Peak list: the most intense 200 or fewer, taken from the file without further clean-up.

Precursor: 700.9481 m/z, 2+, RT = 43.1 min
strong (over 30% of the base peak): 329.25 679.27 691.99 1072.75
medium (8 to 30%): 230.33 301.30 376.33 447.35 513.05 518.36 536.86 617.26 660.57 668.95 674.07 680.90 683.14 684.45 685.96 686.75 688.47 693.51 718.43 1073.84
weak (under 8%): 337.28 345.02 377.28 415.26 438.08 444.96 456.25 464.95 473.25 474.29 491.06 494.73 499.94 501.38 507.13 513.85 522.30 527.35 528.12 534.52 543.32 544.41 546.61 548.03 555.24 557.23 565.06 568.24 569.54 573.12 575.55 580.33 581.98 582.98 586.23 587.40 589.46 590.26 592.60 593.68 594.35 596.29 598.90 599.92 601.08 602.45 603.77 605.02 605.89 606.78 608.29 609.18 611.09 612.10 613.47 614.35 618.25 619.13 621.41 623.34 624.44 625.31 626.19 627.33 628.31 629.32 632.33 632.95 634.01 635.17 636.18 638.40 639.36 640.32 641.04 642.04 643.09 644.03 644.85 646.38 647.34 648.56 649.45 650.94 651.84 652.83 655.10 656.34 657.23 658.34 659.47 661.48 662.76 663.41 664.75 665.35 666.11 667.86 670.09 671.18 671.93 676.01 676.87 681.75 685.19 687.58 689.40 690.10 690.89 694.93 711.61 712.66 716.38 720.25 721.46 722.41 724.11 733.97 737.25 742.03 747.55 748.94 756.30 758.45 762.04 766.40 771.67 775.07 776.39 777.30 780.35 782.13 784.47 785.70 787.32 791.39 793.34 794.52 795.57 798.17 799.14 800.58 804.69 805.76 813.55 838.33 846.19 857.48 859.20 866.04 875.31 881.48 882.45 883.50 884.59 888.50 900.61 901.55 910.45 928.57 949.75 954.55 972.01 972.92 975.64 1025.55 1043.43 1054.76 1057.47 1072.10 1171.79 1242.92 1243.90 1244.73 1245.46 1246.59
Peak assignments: 376.33 = y1 +K[+229.1629], 447.35 = y2 +A, 518.36 = y3 +A, 718.43 = y5 +TV, 1072.75 = y8 +PSK[+42.0106], 536.86 = y8^2, 329.25 = b1 +[+229.1629]-V, 784.47 = b5, 883.50 = b6 +V, 954.55 = b7 +A, 1025.55 = b8 +A, 501.38 = y3-NH3, 301.30 = a1, 691.99 = parent-H2O^2, 377.28 = y1 isotope, 1073.84 = y8 isotope
Best hit: [+229.1629]-VPSK[+42.0106]TVAAK[+229.1629]
How sure: 0.99
Molecular formula: C58[13C]8H115N13[15N]2O17 | Bonds covered: 6 of 8 | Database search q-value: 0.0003 | Measured neutral mass: 1399.882 Da

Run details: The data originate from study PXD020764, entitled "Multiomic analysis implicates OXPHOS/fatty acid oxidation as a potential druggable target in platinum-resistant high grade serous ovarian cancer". Sample species: Homo sapiens. Recorded for this sample: material: cells; health: high grade serous ovarian cancer; extract: acetyl-lysine peptide enrichment (acetylome); multiplexed conditions: cell line pairs (platinum-sensitive and resistant), carboplatin 8 h, 24 h or vehicle, plus bridge channel. The enzyme used for digestion was trypsin. Peptides were fragmented with CID and the spectra were recorded on Orbitrap Fusion. Expect fragment mass errors of up to 0.5 m/z.